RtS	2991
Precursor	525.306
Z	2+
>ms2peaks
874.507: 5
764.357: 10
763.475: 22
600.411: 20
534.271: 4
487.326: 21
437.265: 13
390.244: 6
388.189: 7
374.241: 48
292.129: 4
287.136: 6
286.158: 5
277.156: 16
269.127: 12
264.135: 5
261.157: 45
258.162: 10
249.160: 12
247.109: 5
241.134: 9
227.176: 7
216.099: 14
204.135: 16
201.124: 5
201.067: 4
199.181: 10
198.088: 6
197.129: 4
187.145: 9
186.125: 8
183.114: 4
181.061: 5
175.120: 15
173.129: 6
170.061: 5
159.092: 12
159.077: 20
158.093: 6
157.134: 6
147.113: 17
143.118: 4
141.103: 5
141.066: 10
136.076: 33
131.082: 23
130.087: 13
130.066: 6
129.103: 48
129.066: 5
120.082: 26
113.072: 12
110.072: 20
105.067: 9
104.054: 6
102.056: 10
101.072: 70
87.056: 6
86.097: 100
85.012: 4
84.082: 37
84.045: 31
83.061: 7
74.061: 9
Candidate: ASQYLILGGK [0.99]
Modifications: none
Calculated monoisotopic mass: 1048.5917 Da
Cleavages seen: 8 of 9
Peaks accounted for:
84.045: imm. Q-NH3
84.082: imm. K-NH3
86.097: imm. L/I
101.072: imm. Q
129.103: y1-H2O
130.087: y1-NH3
131.082: a2
136.076: imm. Y
141.066: b2-H2O
147.113: y1
159.077: b2
186.125: y2-H2O
198.088: internal SQ-H2O
199.181: internal LI-CO
204.135: y2
216.099: internal SQ
227.176: internal LI
249.160: internal YL-CO
261.157: y3
264.135: internal QY-CO
269.127: b3-H2O
277.156: internal YL
287.136: b3
292.129: internal QY
374.241: y4
487.326: y5
600.411: y6
763.475: y7
874.507: y8-NH3

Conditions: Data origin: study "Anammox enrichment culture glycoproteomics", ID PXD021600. Organisms in this study: Candidatus Kuenenia stuttgartensis and Candidatus Brocadia sapporoensis. The proteins were cleaved with trypsin. Acquisition details: instrument Q Exactive, fragmentation HCD.